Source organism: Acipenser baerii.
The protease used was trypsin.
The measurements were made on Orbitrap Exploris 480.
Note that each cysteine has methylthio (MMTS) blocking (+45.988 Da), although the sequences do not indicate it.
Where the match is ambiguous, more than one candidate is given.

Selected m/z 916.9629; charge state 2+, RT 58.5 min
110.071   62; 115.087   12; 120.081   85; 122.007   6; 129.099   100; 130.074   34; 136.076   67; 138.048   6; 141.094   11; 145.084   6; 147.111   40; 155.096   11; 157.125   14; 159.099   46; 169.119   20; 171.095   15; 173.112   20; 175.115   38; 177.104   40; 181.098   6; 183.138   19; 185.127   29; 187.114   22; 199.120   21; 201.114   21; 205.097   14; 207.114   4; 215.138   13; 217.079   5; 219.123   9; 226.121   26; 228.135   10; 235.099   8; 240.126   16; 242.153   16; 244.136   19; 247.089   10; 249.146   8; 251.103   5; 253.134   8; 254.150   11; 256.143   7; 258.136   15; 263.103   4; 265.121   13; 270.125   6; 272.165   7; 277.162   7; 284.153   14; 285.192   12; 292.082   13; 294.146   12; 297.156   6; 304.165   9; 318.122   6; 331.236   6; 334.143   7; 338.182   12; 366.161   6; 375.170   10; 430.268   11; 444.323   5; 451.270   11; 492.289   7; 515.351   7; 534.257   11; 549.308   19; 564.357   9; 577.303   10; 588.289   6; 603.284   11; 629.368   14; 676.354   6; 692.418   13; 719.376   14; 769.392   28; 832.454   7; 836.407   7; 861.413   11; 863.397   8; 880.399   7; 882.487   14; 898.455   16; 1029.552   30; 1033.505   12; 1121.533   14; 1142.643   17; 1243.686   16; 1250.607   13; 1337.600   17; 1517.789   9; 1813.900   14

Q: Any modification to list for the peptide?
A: Yes, the peptide bears oxidation on M4.

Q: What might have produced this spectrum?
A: INSM[+15.9949]QTIFLGYGPTFK - high

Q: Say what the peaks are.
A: Imm-F 120.081, Imm-Y 136.076, y1 147.111, y9 1029.552, y7 769.392, y5 549.308, y10 1142.643, y11 1243.686, y8 882.487, int(GYGP) 375.170, b2 228.135, y4 492.289, y2-NH3 277.162, b3-H2O 297.156

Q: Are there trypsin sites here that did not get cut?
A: None were missed.

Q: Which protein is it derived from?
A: Autotaxin (EOD39_5429, A0A444UE58, Acipenser ruthenus), residues 1264 to 1279 (other genes whose proteins hold it: 1).